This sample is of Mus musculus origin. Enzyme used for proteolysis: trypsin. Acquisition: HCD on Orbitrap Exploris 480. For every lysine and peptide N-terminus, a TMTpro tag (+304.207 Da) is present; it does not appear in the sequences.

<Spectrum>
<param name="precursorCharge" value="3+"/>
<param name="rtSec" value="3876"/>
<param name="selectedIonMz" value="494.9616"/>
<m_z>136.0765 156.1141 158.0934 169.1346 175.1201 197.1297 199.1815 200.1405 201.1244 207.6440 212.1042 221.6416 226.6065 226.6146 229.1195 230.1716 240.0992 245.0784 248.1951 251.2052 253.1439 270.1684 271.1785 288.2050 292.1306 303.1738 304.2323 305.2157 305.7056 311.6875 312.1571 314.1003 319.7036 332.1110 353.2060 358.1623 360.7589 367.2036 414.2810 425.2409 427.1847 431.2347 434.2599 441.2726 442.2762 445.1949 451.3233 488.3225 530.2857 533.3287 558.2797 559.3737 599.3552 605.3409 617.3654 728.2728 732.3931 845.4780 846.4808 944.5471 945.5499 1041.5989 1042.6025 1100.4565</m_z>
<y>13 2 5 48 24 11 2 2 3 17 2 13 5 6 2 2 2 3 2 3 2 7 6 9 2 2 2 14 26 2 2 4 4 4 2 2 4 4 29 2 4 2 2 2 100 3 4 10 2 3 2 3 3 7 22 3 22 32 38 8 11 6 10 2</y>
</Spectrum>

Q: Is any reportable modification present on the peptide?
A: No, there is none to report.

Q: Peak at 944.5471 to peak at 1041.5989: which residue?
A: A gap of 97.0518 fits proline (P), residue mass 97.0528.

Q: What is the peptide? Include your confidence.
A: HPVLDESLIR [very high, 99%]

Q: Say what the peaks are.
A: {"175.1201": "y1", "288.2050": "y2", "488.3225": "y4", "617.3654": "y5", "732.3931": "y6", "845.4780": "y7", "944.5471": "y8", "1041.5989": "y9", "442.2762": "b1", "221.6416": "b1(2+)", "270.1684": "b2(2+)", "319.7036": "b3(2+)", "158.0934": "y1-NH3", "271.1785": "y2-NH3", "599.3552": "y5-H2O", "414.2810": "a1", "169.1346": "internal PV-CO", "197.1297": "internal PV", "201.1244": "internal SL", "229.1195": "internal LD", "245.0784": "internal DE", "314.1003": "internal DES-H2O", "332.1110": "internal DES", "358.1623": "internal LDE", "425.2409": "internal PVLD", "445.1949": "internal LDES", "305.2157": "tag ion"}

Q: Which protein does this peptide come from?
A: SUN domain-containing protein 1 (Sun1, Q9D666), residues 133 to 142.

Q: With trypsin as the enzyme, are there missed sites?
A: None present.